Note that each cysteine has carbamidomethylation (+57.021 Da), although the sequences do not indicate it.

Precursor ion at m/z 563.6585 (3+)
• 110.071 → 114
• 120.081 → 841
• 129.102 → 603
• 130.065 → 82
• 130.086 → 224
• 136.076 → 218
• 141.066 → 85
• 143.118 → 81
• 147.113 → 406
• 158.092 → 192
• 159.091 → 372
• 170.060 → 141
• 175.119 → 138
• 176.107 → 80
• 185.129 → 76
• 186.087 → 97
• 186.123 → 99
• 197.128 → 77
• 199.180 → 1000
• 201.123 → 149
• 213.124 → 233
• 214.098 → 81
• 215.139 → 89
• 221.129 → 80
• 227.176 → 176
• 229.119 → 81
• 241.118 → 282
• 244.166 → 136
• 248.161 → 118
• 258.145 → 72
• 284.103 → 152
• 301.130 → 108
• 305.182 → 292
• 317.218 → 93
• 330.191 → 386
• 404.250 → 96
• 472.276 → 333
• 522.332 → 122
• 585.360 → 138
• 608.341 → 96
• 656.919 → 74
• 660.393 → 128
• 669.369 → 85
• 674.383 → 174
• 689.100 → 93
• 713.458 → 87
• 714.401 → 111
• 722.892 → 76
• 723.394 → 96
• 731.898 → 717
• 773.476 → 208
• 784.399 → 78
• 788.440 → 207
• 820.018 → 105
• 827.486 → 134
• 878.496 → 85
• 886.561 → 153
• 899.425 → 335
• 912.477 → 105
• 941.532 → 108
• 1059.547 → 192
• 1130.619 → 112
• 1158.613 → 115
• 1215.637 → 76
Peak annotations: 147.11 -> y1 +K | 248.16 -> y2 +T | 305.18 -> y3 +G | 404.25 -> y4 +V | 608.34 -> y6 +GF | 674.38 -> y12++ | 731.90 -> y13++ +D | 788.44 -> y14++ +I | 227.18 -> b2 +LI | 129.10 -> y1-H2O | 130.09 -> y1-NH3 | 722.89 -> y13-H2O++ | 199.18 -> a2 | 258.15 -> internal VGT | 120.08 -> imm(F) | 723.39 -> y13-H2O++ iso1
Plausible peptides:
1. LIDLLRDELGFVGTK - 99%
Chemical formula: C77H129N19O23
Calculated mass: 1687.9509 Da
Matched intensity: 44%
Bonds covered: 8 of 14
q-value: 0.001

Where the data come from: Digestion was done with trypsin. Instrument: Orbitrap Exploris 480 (fragmentation by HCD).